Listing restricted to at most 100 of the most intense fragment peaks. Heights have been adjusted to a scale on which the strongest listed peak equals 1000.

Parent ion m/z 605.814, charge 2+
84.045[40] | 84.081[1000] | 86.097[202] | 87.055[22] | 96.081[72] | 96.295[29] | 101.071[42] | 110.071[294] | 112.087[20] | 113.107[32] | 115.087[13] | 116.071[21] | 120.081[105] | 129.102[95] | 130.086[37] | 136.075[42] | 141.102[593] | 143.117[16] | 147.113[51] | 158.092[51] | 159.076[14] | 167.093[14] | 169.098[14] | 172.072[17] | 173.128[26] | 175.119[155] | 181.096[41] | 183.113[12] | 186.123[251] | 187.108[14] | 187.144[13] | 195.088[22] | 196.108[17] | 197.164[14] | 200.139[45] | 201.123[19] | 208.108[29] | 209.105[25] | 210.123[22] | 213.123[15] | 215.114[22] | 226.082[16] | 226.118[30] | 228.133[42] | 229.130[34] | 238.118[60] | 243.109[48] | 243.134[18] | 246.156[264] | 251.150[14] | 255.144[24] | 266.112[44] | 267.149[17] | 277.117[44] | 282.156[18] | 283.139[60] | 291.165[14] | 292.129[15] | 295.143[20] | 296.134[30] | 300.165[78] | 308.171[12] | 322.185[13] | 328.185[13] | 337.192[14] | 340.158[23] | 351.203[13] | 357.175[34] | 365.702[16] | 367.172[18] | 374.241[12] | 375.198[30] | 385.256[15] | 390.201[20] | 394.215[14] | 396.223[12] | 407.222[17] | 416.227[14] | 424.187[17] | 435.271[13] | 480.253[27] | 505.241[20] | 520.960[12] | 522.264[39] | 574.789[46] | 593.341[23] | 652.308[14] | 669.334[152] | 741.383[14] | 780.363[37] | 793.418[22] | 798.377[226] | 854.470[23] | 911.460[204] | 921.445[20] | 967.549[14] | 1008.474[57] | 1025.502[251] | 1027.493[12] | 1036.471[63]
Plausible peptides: {"(+57.02)-KNIEFFEAR": "80%", "K(+57.02)NIEFFEAR": "5%"}
Localization is not certain.
Neutral mass: 1209.613 Da
Ions assigned for the leading candidate: 84.05 [imm(E-H2O)], 84.08 [imm(K-NH3)], 86.10 [imm(L/I)], 87.06 [imm(N)], 112.09 [imm(R-NH3)], 120.08 [imm(F)], 158.09 [y1-NH3], 175.12 [y1], 186.12 [b1], 229.13 [y2-NH3], 246.16 [y2], 282.16 [b2-H2O], 283.14 [b2-NH3], 300.17 [b2], 357.18 [internal NIE], 375.20 [y3], 385.26 [a3], 390.20 [internal IEF], 396.22 [b3-NH3], 424.19 [internal EFF], 505.24 [y4-NH3], 522.26 [y4], 652.31 [y5-NH3], 669.33 [y5], 780.36 [y6-H2O], 798.38 [y6], 911.46 [y7], 1008.47 [y8-NH3], 1025.50 [y8]

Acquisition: The sample under study is from Escherichia coli. Cleaved with trypsin. Spectra were recorded on Q Exactive using HCD fragmentation.